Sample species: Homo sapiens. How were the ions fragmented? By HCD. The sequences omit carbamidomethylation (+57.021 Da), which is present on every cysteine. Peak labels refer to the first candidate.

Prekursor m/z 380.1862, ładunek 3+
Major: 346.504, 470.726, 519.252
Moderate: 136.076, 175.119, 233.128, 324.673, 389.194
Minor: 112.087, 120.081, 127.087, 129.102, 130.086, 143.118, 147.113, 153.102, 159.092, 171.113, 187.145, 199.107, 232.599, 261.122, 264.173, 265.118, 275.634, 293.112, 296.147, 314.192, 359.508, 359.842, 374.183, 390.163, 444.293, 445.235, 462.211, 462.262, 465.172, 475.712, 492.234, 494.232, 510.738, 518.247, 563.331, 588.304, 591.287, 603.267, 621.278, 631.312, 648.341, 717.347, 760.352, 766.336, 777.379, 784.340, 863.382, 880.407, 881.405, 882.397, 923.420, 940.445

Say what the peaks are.
112.087 imm. R-NH3
136.076 imm. Y
159.092 imm. W
171.113 a_2
175.119 y_1
199.107 b_2
233.128 int PY-CO
261.122 int PY
265.118 int YE-CO
293.112 int YE
314.192 y_2-NH3
324.673 y_4++
346.504 y_7+++
374.183 parent-H2O+++
389.194 y_5++
390.163 int PYE
445.235 y_3-NH3
462.211 y_6-NH3++
462.262 y_3
470.726 y_6++
510.738 y_7-NH3++
519.252 y_7++
603.267 int EWMR
631.312 y_4-NH3
648.341 y_4
760.352 y_5-NH3
777.379 y_5
863.382 int PYEWMR
923.420 y_6-NH3
940.445 y_6

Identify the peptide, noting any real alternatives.
TPYEWMRR
Certainty: 99%